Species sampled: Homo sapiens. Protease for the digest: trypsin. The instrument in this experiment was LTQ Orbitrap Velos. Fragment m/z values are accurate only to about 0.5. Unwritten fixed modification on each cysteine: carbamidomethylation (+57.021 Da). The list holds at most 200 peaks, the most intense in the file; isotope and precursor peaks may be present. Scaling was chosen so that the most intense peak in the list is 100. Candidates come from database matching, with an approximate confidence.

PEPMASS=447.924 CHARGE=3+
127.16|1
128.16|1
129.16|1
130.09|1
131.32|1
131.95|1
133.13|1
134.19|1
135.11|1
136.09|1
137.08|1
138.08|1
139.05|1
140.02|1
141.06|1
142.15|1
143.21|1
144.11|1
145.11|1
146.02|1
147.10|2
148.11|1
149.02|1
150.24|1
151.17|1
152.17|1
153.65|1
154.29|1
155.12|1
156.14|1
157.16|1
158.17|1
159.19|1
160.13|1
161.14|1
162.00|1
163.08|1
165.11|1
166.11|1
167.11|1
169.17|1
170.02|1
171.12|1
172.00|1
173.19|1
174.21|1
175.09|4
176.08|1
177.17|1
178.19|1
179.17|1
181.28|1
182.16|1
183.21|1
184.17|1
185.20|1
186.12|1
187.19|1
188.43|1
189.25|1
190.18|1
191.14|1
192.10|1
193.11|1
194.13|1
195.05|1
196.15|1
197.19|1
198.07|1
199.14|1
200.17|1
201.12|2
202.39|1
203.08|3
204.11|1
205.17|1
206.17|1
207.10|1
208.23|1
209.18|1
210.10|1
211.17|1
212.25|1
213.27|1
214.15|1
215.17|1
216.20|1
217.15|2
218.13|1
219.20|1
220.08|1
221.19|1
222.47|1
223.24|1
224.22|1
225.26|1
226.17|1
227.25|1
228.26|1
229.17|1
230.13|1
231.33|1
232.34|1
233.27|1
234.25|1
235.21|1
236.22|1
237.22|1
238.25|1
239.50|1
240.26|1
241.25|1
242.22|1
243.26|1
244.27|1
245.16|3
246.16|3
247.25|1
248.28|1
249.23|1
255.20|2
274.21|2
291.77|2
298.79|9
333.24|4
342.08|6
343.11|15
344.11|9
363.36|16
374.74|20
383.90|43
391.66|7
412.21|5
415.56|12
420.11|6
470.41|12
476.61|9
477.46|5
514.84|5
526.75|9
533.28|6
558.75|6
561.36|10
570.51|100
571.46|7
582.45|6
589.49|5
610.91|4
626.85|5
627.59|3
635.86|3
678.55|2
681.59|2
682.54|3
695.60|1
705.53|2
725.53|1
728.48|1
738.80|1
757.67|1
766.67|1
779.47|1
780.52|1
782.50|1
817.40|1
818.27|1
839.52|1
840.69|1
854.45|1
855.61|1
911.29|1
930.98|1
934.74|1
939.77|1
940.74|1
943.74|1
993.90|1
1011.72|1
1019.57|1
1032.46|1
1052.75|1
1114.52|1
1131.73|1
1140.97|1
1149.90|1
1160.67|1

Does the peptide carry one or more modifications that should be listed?
No, nothing to report.

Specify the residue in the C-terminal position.
Residue: lysine (K).

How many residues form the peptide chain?
It has 12 residues.

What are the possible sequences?
AMSLTIEPRPVK
Probability: 99%
Alternative assignments: nothing close

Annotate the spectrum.
y1+ at 147.10 | y3+ at 343.11 | y5++ at 298.79 | y6++ at 363.36 | y7++ at 420.11 | y8++ at 470.41 | y9++ at 526.75 | y10++ at 570.51 | y11++ at 635.86 | b2+ at 203.08 | y10-H2O++ at 561.36 | y10-H2O+++ at 374.74 | y11-H2O++ at 626.85 | a2+ at 175.09

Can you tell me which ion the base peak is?
The peak at m/z 570.51 belongs to y10++, i.e. the last 10 residues (SLTIEPRPVK), charge 2+.

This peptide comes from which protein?
CUB domain-containing protein 1 (CDCP1, Q9H5V8), residues 354 to 365.